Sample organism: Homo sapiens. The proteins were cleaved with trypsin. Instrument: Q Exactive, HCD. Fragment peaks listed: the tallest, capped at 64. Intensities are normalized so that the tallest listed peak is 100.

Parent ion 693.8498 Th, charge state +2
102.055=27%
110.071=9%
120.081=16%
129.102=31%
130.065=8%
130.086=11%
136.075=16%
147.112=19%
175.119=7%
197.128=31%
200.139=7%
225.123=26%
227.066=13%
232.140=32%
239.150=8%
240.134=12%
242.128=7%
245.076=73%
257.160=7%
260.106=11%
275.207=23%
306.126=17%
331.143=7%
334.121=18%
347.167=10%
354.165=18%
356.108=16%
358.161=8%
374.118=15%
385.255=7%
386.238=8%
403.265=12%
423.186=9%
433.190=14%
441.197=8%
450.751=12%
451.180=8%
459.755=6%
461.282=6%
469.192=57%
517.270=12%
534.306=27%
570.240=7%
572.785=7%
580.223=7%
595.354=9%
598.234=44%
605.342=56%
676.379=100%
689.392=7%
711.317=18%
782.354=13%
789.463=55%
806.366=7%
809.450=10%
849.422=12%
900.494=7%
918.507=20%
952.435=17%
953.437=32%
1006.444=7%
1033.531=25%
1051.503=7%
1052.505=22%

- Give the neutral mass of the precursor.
  The value is 1385.685 Da, the product of (m/z − 1.00728) and 2.

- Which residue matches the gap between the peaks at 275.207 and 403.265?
  The spacing of 128.058 matches glutamine (Q), whose residue mass is 128.059.

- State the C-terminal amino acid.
  Lysine (K)

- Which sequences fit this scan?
  [Gln->pyro-Glu]-QLEDELAAMQKK - 99%

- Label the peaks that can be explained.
  147.112 (y1), 275.207 (y2), 403.265 (y3), 534.306 (y4), 605.342 (y5), 676.379 (y6), 789.463 (y7), 918.507 (y8), 459.755 (y8++), 1033.531 (y9), 517.270 (y9++), 225.123 (b2), 354.165 (b3), 469.192 (b4), 598.234 (b5), 711.317 (b6), 782.354 (b7), 129.102 (y1-H2O), 130.086 (y1-NH3), 385.255 (y3-H2O), 386.238 (y3-NH3), 900.494 (y8-H2O), 450.751 (y8-H2O++), 572.785 (y10-H2O++), 451.180 (b4-H2O), 580.223 (b5-H2O), 197.128 (a2), 441.197 (a4), 570.240 (a5), 227.066 (internal ED-H2O), 245.076 (internal ED), 257.160 (internal QK), 260.106 (internal MQ), 331.143 (internal AMQ), 356.108 (internal EDE-H2O), 358.161 (internal LED), 374.118 (internal EDE), 102.055 (imm. E)

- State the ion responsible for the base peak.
  The ion y6 gives the peak at m/z 676.379; it corresponds to the last 6 residues (AAMQKK), charge 1+.